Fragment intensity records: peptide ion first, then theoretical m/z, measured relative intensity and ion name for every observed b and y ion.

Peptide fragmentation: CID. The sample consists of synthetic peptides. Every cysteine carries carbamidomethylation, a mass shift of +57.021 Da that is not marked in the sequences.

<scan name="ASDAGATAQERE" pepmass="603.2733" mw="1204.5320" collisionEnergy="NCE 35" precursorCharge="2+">
<ms2>
  <peak x="274.103" i="170" label="b3"/>
  <peak x="304.162" i="120" label="y2"/>
  <peak x="345.140" i="200" label="b4"/>
  <peak x="367.177" i="20" label="y6^2"/>
  <peak x="402.162" i="90" label="b5"/>
  <peak x="402.696" i="30" label="y7^2"/>
  <peak x="431.207" i="10" label="y8^2"/>
  <peak x="433.204" i="250" label="y3"/>
  <peak x="466.725" i="130" label="y9^2"/>
  <peak x="473.199" i="260" label="b6"/>
  <peak x="524.239" i="150" label="y10^2"/>
  <peak x="529.747" i="760" label="b11^2"/>
  <peak x="561.263" i="490" label="y4"/>
  <peak x="567.755" i="130" label="y11^2"/>
  <peak x="574.247" i="180" label="b7"/>
  <peak x="632.300" i="570" label="y5"/>
  <peak x="645.284" i="130" label="b8"/>
  <peak x="733.348" i="1000" label="y6"/>
  <peak x="773.342" i="150" label="b9"/>
  <peak x="804.385" i="350" label="y7"/>
  <peak x="861.406" i="920" label="y8"/>
  <peak x="902.385" i="90" label="b10"/>
  <peak x="932.443" i="250" label="y9"/>
  <peak x="1047.470" i="90" label="y10"/>
  <peak x="1058.486" i="10" label="b11"/>
</ms2>
</scan>

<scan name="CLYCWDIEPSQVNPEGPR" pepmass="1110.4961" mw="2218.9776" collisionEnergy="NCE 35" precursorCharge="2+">
<ms2>
  <peak x="329.193" i="30" label="y3"/>
  <peak x="437.185" i="30" label="b3"/>
  <peak x="555.289" i="180" label="y5"/>
  <peak x="597.216" i="20" label="b4"/>
  <peak x="669.331" i="250" label="y6"/>
  <peak x="768.400" i="80" label="y7"/>
  <peak x="783.295" i="30" label="b5"/>
  <peak x="892.407" i="20" label="y15^2"/>
  <peak x="896.458" i="30" label="y8"/>
  <peak x="898.322" i="90" label="b6"/>
  <peak x="973.939" i="60" label="y16^2"/>
  <peak x="983.490" i="60" label="y9"/>
  <peak x="1011.406" i="180" label="b7"/>
  <peak x="1080.543" i="1000" label="y10"/>
  <peak x="1140.449" i="320" label="b8"/>
  <peak x="1209.586" i="380" label="y11"/>
  <peak x="1322.670" i="90" label="y12"/>
  <peak x="1324.534" i="20" label="b10"/>
  <peak x="1437.697" i="130" label="y13"/>
  <peak x="1452.592" i="40" label="b11"/>
  <peak x="1551.661" i="160" label="b12"/>
  <peak x="1623.776" i="60" label="y14"/>
  <peak x="1665.704" i="140" label="b13"/>
  <peak x="1783.807" i="30" label="y15"/>
  <peak x="1891.799" i="30" label="b15"/>
  <peak x="1948.820" i="20" label="b16"/>
</ms2>
</scan>

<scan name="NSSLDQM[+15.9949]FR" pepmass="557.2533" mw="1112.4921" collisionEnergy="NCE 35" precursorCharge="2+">
<ms2>
  <peak x="175.119" i="149" label="y1"/>
  <peak x="202.082" i="255" label="b2"/>
  <peak x="289.114" i="85" label="b3"/>
  <peak x="299.144" i="43" label="y4^2"/>
  <peak x="322.187" i="213" label="y2"/>
  <peak x="356.658" i="43" label="y5^2"/>
  <peak x="402.198" i="128" label="b4"/>
  <peak x="413.200" i="64" label="y6^2"/>
  <peak x="456.716" i="192" label="y7^2"/>
  <peak x="469.223" i="192" label="y3"/>
  <peak x="500.232" i="362" label="y8^2"/>
  <peak x="517.225" i="319" label="b5"/>
  <peak x="597.281" i="383" label="y4"/>
  <peak x="645.284" i="64" label="b6"/>
  <peak x="712.308" i="1000" label="y5"/>
  <peak x="792.319" i="64" label="b7"/>
  <peak x="825.392" i="617" label="y6"/>
  <peak x="912.424" i="809" label="y7"/>
  <peak x="939.388" i="128" label="b8"/>
</ms2>
</scan>

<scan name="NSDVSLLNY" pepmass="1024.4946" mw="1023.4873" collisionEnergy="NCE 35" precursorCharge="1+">
<ms2>
  <peak x="296.124" i="20" label="y2"/>
  <peak x="317.109" i="40" label="b3"/>
  <peak x="409.208" i="30" label="y3"/>
  <peak x="416.178" i="100" label="b4"/>
  <peak x="503.210" i="50" label="b5"/>
  <peak x="522.292" i="70" label="y4"/>
  <peak x="609.324" i="250" label="y5"/>
  <peak x="616.294" i="390" label="b6"/>
  <peak x="708.393" i="80" label="y6"/>
  <peak x="729.378" i="1000" label="b7"/>
  <peak x="823.420" i="40" label="y7"/>
  <peak x="843.421" i="690" label="b8"/>
  <peak x="910.452" i="20" label="y8"/>
</ms2>
</scan>

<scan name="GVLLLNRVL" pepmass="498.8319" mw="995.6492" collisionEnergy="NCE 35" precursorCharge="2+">
<ms2>
  <peak x="157.097" i="20" label="b2"/>
  <peak x="231.170" i="50" label="y2"/>
  <peak x="270.181" i="100" label="b3"/>
  <peak x="307.703" i="30" label="y5^2"/>
  <peak x="364.245" i="70" label="y6^2"/>
  <peak x="383.265" i="550" label="b4"/>
  <peak x="387.271" i="50" label="y3"/>
  <peak x="420.787" i="210" label="y7^2"/>
  <peak x="433.285" i="1000" label="b8^2"/>
  <peak x="470.321" i="70" label="y8^2"/>
  <peak x="610.392" i="40" label="b6"/>
  <peak x="614.398" i="280" label="y5"/>
  <peak x="727.482" i="130" label="y6"/>
  <peak x="766.493" i="220" label="b7"/>
  <peak x="840.567" i="30" label="y7"/>
  <peak x="865.562" i="250" label="b8"/>
</ms2>
</scan>

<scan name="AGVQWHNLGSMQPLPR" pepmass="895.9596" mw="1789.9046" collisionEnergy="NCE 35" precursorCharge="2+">
<ms2>
  <peak x="272.172" i="80" label="y2"/>
  <peak x="356.193" i="50" label="b4"/>
  <peak x="385.256" i="20" label="y3"/>
  <peak x="443.234" i="20" label="y8^2"/>
  <peak x="482.309" i="440" label="y4"/>
  <peak x="499.776" i="20" label="y9^2"/>
  <peak x="525.759" i="40" label="b10^2"/>
  <peak x="542.272" i="150" label="b5"/>
  <peak x="591.280" i="20" label="b11^2"/>
  <peak x="610.367" i="210" label="y5"/>
  <peak x="625.327" i="150" label="y11^2"/>
  <peak x="655.309" i="50" label="b12^2"/>
  <peak x="679.331" i="410" label="b6"/>
  <peak x="703.835" i="20" label="b13^2"/>
  <peak x="718.367" i="250" label="y12^2"/>
  <peak x="741.408" i="140" label="y6"/>
  <peak x="760.377" i="40" label="b14^2"/>
  <peak x="782.396" i="270" label="y13^2"/>
  <peak x="793.374" i="310" label="b7"/>
  <peak x="808.904" i="40" label="b15^2"/>
  <peak x="828.440" i="210" label="y7"/>
  <peak x="831.930" i="540" label="y14^2"/>
  <peak x="860.441" i="140" label="y15^2"/>
  <peak x="885.461" i="690" label="y8"/>
  <peak x="906.458" i="240" label="b8"/>
  <peak x="963.480" i="110" label="b9"/>
  <peak x="998.545" i="530" label="y9"/>
  <peak x="1050.512" i="80" label="b10"/>
  <peak x="1112.588" i="1000" label="y10"/>
  <peak x="1181.552" i="160" label="b11"/>
  <peak x="1249.647" i="960" label="y11"/>
  <peak x="1309.611" i="450" label="b12"/>
  <peak x="1406.663" i="30" label="b13"/>
  <peak x="1435.726" i="270" label="y12"/>
  <peak x="1519.747" i="160" label="b14"/>
  <peak x="1563.785" i="30" label="y13"/>
  <peak x="1616.800" i="40" label="b15"/>
</ms2>
</scan>